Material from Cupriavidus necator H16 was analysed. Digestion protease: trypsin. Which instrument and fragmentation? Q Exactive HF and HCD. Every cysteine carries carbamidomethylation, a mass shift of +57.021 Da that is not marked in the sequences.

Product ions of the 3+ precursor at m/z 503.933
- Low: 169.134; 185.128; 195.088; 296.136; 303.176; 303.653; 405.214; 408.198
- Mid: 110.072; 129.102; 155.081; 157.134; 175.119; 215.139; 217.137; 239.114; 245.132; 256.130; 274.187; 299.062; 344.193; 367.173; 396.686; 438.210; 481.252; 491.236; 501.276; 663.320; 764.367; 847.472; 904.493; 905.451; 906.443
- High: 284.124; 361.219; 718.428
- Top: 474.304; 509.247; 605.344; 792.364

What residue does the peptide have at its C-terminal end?
R (arginine).

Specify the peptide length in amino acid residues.
15 residues.

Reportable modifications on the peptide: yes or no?
Modifications to report: none.

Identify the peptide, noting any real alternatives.
THGAAAPGEIMLSVR
Match confidence: very high

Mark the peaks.
y5 = 605.34; b6 = 509.25; y4 = 474.30; b9 = 792.36; y3 = 361.22; y6 = 718.43; int. PGE = 284.12; y8 = 904.49; y1 = 175.12; b5 = 438.21; b8 = 663.32; int. IM-CO = 217.14; b6-H2O = 491.24; b2 = 239.11; b10 = 905.45; int. PG = 155.08; a6 = 481.25; int. IM = 245.13; b4 = 367.17; y9++ = 501.28; a9 = 764.37; y2 = 274.19; y7 = 847.47; immonium H = 110.07; b9++ = 396.69; y3-NH3 = 344.19; int. HG = 195.09; y5++ = 303.18; b7++ = 303.65; b3 = 296.14